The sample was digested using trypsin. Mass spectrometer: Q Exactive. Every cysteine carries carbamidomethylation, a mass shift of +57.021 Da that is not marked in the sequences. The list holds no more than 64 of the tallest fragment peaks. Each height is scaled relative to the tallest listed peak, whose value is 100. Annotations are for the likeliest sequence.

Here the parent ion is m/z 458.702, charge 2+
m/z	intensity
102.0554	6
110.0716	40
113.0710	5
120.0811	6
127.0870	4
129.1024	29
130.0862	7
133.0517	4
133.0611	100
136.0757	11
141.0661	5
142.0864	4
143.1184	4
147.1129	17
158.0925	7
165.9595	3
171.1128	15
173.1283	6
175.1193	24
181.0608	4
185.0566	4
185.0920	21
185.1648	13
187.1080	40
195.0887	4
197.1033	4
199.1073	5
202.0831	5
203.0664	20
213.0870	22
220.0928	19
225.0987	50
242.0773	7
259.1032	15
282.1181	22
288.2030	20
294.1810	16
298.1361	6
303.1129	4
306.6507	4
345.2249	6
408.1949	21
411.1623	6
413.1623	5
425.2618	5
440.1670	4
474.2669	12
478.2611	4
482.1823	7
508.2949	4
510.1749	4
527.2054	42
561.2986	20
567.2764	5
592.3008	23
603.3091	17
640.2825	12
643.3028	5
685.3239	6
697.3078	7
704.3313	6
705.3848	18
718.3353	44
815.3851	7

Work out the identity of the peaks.
y1 +N (133.0611), y2 +S (220.0928), b2 +SH (225.0987), b3 +G (282.1181), b4 +M (413.1623), b5 +N (527.2054), b6 +L (640.2825), b7 +G (697.3078), y2-H2O (202.0831), y2-NH3 (203.0664), y3-H2O (259.1032), b5-NH3 (510.1749), a2 (197.1033), internal GMN (303.1129), imm. H (110.0716)

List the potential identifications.
SHGMNLGSN
Posterior probability: 99%

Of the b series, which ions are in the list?
b2, b3, b4, b5, b6 and b7.

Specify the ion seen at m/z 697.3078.
Ion: b7. m/z: 697.3078. Corresponds to the first 7 residues (SHGMNLG), charge 1+.

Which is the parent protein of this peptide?
Endo-1,4-beta-xylanase (xya, B5M6I0), residues 183 to 191; it is shared, with other genes numbering 3.

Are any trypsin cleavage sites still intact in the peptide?
No, none.